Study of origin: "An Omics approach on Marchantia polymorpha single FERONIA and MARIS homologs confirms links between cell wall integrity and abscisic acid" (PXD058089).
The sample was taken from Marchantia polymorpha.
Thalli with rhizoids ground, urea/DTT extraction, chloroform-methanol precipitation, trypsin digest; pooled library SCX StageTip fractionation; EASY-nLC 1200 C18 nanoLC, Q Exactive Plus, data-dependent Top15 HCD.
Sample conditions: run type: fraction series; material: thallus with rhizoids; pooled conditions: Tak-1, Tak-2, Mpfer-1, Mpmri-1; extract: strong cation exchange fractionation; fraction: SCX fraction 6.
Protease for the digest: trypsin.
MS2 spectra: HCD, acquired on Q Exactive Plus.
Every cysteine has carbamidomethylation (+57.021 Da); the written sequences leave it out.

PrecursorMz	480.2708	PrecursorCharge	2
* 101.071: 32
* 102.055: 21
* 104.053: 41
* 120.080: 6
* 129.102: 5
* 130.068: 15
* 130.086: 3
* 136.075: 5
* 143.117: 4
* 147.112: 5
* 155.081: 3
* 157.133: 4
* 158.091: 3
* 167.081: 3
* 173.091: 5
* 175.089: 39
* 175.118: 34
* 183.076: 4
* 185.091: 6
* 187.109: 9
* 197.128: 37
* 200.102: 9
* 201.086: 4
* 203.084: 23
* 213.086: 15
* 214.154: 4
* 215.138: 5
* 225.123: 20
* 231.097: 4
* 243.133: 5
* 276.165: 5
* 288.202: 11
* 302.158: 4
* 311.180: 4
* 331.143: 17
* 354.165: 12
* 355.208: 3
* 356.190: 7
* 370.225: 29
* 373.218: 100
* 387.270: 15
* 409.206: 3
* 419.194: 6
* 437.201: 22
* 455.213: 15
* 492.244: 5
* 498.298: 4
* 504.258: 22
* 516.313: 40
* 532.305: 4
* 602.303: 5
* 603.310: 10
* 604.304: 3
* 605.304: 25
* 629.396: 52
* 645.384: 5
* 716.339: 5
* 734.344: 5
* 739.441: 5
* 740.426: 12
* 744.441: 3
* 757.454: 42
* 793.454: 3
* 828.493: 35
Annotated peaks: {"175.118": "y1", "288.202": "y2", "387.270": "y3", "516.313": "y4", "629.396": "y5", "757.454": "y6", "828.493": "y7", "203.084": "b2", "331.143": "b3", "158.091": "y1-NH3", "498.298": "y4-H2O", "739.441": "y6-H2O", "740.426": "y6-NH3", "370.225": "y6-H2O^2", "175.089": "a2", "200.102": "internal AQ", "215.138": "internal IE-CO", "225.123": "internal IE-H2O", "243.133": "internal IE", "101.071": "imm. Q", "102.055": "imm. E", "104.053": "imm. M"}
Top candidate: MAQIEVLR
Match probability: 99%
Modifications: none | Monoisotopic mass: 958.5270 Da | Intensity explained: 54% | Cleavages seen: 7 of 7 | Specificity: one end was not made by the enzyme | Order not shown by the fragments: none